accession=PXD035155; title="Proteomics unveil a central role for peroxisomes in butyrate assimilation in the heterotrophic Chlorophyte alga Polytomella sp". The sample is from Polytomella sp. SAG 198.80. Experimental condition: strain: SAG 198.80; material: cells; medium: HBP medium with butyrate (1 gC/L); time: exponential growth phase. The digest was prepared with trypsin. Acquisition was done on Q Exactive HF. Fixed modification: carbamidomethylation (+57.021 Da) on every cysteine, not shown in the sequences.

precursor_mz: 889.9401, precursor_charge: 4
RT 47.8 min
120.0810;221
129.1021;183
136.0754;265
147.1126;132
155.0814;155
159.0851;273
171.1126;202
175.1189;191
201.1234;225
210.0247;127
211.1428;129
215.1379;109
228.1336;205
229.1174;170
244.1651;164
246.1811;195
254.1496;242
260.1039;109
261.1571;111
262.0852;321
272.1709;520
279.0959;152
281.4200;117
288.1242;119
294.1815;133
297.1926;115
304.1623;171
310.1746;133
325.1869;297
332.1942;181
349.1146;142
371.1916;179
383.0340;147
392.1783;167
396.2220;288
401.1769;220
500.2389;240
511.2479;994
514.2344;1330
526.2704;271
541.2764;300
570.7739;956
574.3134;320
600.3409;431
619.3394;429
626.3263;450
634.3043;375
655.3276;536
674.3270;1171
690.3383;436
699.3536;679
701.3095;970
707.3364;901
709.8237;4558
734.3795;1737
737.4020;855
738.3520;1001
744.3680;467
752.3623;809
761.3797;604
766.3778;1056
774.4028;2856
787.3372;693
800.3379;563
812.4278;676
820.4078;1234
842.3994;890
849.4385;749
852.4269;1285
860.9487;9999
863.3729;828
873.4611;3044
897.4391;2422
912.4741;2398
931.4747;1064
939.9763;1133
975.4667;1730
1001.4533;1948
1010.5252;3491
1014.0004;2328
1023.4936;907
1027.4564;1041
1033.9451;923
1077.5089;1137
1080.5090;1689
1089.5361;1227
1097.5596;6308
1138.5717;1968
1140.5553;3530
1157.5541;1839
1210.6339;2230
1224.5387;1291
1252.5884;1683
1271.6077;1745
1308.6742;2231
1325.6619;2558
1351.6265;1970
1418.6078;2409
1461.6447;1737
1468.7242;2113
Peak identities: 147.11 -> y(1) +K; 246.18 -> y(2) +V; 774.40 -> y(7); 1010.53 -> y(9) +HV; 1097.56 -> y(10) +S; 1210.63 -> y(11) +I; 1325.66 -> y(12) +D; 734.38 -> y(14) 2+ +AA; 812.43 -> y(16) 2+ +GV; 860.95 -> y(17) 2+ +P; 574.31 -> y(17) 3+; 939.98 -> y(19) 2+ +GT; 262.09 -> b(2) +M(+15.99)N; 349.11 -> b(3) +S; 800.34 -> b(7); 1027.46 -> b(9) +LN; 514.23 -> b(9) 2+; 1140.56 -> b(10) +L; 570.77 -> b(10) 2+; 709.82 -> b(12) 2+ +YD; 766.38 -> b(13) 2+ +L; 129.10 -> y(1)-H2O; 1308.67 -> y(12)-NH3; 690.34 -> y(13)-NH3 2+; 852.43 -> y(17)-NH3 2+; 931.47 -> y(19)-NH3 2+; 701.31 -> b(12)-NH3 2+; 155.08 -> PG internal; 171.11 -> VA internal; 201.12 -> IS internal; 228.13 -> QV internal; 229.12 -> DL internal; 254.15 -> PGV internal; 261.16 -> LF internal; 279.10 -> YD internal; 325.19 -> PGVA internal; 371.19 -> AADI internal; 392.18 -> LYD internal; 396.22 -> PGVAA internal; 401.18 -> NTNA internal; 511.25 -> PGVAAD internal; 120.08 -> Imm-F; 136.08 -> Imm-Y
Ranked matches:
  M(+15.99)NSQVSHLNLYDLFGTPGVAADISHVNTNAQVK, probability 99%
Formula: C154H242N44O51S
Monoisotopic mass: 3555.7416 Da
Precursor error: -2.9 ppm
Explained intensity: 51%
Bond coverage: 18 of 32
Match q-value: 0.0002
Neutral mass: 3555.731 Da
Order taken from the database: M1-N2, Q4-H7, L8-N9, Y11-D12, G15-T16, G18-V19, H25-V26, N27-Q31